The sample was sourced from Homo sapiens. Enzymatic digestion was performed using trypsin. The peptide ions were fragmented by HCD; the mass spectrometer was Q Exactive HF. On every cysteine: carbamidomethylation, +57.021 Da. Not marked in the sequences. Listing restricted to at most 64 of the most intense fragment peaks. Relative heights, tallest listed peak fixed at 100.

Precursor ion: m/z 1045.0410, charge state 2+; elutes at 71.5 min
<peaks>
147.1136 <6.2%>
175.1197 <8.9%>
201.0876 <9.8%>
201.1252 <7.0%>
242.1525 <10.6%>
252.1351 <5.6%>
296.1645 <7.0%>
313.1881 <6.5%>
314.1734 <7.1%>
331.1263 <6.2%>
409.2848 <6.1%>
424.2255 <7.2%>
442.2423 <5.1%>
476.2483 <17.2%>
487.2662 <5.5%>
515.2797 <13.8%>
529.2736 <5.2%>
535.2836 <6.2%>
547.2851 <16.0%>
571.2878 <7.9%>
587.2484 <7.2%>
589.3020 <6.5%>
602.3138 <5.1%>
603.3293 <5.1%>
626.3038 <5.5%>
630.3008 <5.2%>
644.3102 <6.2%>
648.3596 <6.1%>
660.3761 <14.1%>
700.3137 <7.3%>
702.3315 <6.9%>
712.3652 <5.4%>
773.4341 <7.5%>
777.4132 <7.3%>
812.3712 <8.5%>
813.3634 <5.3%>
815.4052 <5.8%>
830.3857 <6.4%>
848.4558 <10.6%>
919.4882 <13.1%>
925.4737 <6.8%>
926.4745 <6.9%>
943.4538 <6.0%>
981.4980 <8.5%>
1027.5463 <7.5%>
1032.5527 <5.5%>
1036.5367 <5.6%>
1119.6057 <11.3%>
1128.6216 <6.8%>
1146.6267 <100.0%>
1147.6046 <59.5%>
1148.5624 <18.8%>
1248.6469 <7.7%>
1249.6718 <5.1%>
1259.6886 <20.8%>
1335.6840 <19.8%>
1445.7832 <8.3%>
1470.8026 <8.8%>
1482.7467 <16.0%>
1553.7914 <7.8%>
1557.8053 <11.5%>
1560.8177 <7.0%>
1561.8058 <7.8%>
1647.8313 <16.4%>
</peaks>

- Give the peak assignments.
    175.1197 y1 +R
  535.2836 y5
  648.3596 y6 +I
  777.4132 y7 +E
  848.4558 y8 +A
  919.4882 y9 +A
  1119.6057 y11 +SL
  1248.6469 y12 +E
  1335.6840 y13 +S
  1482.7467 y14 +F
  1553.7914 y15 +A
  201.1252 b2 +SL
  589.3020 b6-H2O

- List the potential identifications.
  SLFSTAFSESLAAEISSVSR, probability 0.99
Likely also present: EALQSDWLPFELLASGGQK/2 at m/z 1045.03, with y1 147.1136, b2 201.0876, b3 314.1734, y5 476.2483, y6 547.2851, b8 943.4538, y11 1146.6267, y13 1445.7832, y14 1560.8177